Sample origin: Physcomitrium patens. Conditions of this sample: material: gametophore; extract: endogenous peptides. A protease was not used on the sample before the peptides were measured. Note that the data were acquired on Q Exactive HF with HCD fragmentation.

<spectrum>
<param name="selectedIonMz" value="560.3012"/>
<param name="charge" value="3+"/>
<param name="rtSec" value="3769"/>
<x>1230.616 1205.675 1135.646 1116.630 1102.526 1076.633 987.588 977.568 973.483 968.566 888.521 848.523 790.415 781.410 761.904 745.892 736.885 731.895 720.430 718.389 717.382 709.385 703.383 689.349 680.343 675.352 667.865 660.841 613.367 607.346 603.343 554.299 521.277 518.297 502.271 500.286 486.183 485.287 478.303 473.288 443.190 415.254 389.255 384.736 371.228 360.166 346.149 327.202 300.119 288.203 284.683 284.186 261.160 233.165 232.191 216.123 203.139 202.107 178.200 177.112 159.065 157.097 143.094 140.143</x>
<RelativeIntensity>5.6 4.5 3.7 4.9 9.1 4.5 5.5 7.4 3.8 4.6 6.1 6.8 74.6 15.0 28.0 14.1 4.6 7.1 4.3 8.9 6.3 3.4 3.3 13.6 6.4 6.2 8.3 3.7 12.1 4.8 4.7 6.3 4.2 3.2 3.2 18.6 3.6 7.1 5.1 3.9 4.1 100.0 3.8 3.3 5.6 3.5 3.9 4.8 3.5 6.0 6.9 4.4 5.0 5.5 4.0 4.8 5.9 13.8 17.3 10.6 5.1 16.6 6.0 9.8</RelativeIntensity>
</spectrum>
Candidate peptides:
* VGSTEEVEKLEKFLA	0.99
Elemental formula: C75H123N17O26; Theoretical neutral mass: 1677.8825 Da; Error: -0.4 ppm; Intensity explained: 37%; Taxon: Physcomitrium patens
Fragment annotation: 157.097 (b_2), 203.139 (y_2), 371.228 (internal EKL), 389.255 (internal KFL), 478.303 (y_4), 518.297 (internal LEKF), 554.299 (p-H2O+++), 603.343 (y_10++), 607.346 (y_5), 667.865 (y_11++), 709.385 (y_12-H2O++), 718.389 (y_12++), 720.430 (y_6), 761.904 (y_13++), 781.410 (y_14-H2O++), 790.415 (y_14++), 848.523 (y_7), 977.568 (y_8), 1076.633 (y_9), 1205.675 (y_10)